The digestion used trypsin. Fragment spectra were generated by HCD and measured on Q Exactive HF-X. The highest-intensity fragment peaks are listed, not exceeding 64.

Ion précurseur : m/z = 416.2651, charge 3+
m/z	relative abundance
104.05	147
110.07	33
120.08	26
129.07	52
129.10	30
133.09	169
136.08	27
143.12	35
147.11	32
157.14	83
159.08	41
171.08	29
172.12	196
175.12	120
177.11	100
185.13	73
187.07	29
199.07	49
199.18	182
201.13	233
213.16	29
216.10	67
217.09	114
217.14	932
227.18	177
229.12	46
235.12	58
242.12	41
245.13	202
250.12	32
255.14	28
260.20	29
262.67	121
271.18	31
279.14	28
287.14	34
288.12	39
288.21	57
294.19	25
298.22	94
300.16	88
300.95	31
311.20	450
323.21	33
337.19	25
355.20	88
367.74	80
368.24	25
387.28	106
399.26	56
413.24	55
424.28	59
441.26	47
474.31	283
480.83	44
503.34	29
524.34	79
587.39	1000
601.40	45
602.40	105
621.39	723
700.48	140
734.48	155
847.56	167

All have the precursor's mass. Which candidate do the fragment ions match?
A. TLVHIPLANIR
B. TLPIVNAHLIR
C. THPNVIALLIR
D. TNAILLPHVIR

The answer is D. Matched b and y ions: 2 for A, 3 for B, 2 for C and 14 for D.

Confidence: firm
Peak annotations:
621.39  y5
311.20  y5^2+
847.56  y7
734.48  y6
262.67  y4^2+
175.12  y1
387.28  y3
298.22  internal-AIL
367.74  y6^2+
524.34  y4
216.10  b2
424.28  y7^2+
288.21  y2
199.07  b2-NH3
480.83  y8^2+
287.14  b3
110.07  imm(H)
271.18  y2-NH3